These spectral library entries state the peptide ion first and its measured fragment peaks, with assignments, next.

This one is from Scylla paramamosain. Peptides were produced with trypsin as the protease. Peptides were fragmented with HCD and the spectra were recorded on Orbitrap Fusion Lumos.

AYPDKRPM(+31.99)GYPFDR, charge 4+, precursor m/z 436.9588
110.071 4
112.087 5 imm(R-NH3)
113.071 2
115.087 3
116.071 5
119.049 4
120.081 11 imm(F)
121.065 1
127.087 1
129.102 9
130.087 1
130.098 2
136.076 100 imm(Y)
141.102 2
143.118 1
147.113 2
155.082 2
157.109 2 y1-H2O
158.056 3
158.093 7 y1-NH3
175.119 47 y1
178.302 3
185.092 5 internal PD-CO
185.103 2
188.107 1
193.097 1
195.077 1
199.108 1
200.085 1
201.124 1
207.113 37 a2
212.103 1
213.087 5 internal PD
217.097 1 b2-H2O
217.134 7 internal PF-CO
226.119 2
230.114 1
233.096 2 internal PM(+31.99)-CO
235.108 5 b2
245.129 3 internal PF
254.150 1
255.109 2
261.091 4 internal PM(+31.99)
263.103 3 internal FD
267.638 4 y4++
268.177 3
273.120 8 y2-NH3
278.117 1
285.204 2 internal KR
290.146 16 y2
318.112 3 internal PM(+31.99)G
322.188 2
335.138 4
358.188 2
360.156 3 internal PFD
369.192 6
379.186 1
393.701 4
400.231 2 internal DKR
407.698 2
420.188 4 y3-NH3
426.706 5
453.180 4
466.226 1
466.718 2
474.213 1 internal RPM(+31.99)G
475.232 22
481.175 2 internal PM(+31.99)GY
489.230 3
491.240 2
497.283 2 internal PDKR
517.241 4 y4-NH3
534.267 17 y4
546.289 2
562.314 1
574.313 6
592.253 1
602.308 5
609.282 2
619.335 2
649.819 5 y10++
675.331 2
689.338 2
707.332 2 y11++
717.334 3
720.350 2
737.377 21
748.345 2
754.353 1 y6
765.372 11
786.394 3
814.389 4
835.378 1
852.404 13
880.398 8
917.384 1 y7
949.457 8
977.453 4
1014.436 7 y8
1124.519 2
Conf.: very likely

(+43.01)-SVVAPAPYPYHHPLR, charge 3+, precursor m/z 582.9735
102.164 2
102.276 1
110.071 11 imm(H)
115.087 1
120.081 1
127.087 2
129.102 2
131.045 3 b1
136.076 9 imm(Y)
141.102 27 internal AP-CO
143.118 3 internal VA-CO
159.113 7
169.097 35 internal AP
171.113 3 internal VA
171.149 3 internal VV-CO
173.055 2
175.119 13 y1
178.301 2
187.107 7
199.144 3 internal VV
202.118 2 a2
212.103 81 b2-H2O
222.124 3
230.113 38 b2
233.128 50 internal PY-CO
235.119 4 internal HP
240.134 4 internal APA
244.165 3
247.130 2 internal HH-CO
258.098 2
261.123 16 internal PY
261.661 2 y4++
266.150 5 internal PAP
268.166 3 internal VAP
275.125 5 internal HH
286.176 3
288.203 2 y2
301.129 2 internal YH
301.187 8 a3
314.150 2
329.125 2
329.182 38 b3
330.190 13 y5++
332.160 2 internal APY
337.187 1 internal APAP
358.176 2 internal PYP
367.246 1 y3-H2O
368.229 4 y3-NH3
370.188 1
385.256 31 y3
398.182 11 internal PYH
400.218 2 b4
401.218 4
411.721 4 y6++
416.714 3
429.213 3 internal PAPY
438.188 2 internal YHH
444.270 1
451.244 1
460.248 38 y7++
466.182 3
472.255 1
478.277 3
487.278 2
504.304 1 y4-H2O
505.287 4 y4-NH3
507.246 7
522.314 31 y4
535.240 10 internal PYHH
541.779 10 y8++
561.245 1 internal YPYH
590.306 11 y9++
625.823 4 y10++
626.325 5 y10++ 13C
630.302 2
642.344 1 y5-NH3
658.297 4 internal PYPYH
659.373 21 y5
674.348 1 y11++
674.852 2 y11++ 13C
698.304 2
710.369 1
745.377 2 internal PYHHPL
767.361 3
795.356 6 internal PYPYHH
822.435 13 y6
832.420 1
859.456 1
866.394 2
902.461 6 y7-NH3
919.488 100 y7
963.445 1
1005.493 1
1065.528 1 y8-NH3
1082.552 16 y8
1162.578 2 y9-NH3
1179.604 35 y9
1250.642 10 y10
1347.694 2 y11
1348.696 2 y11 13C
Conf.: very likely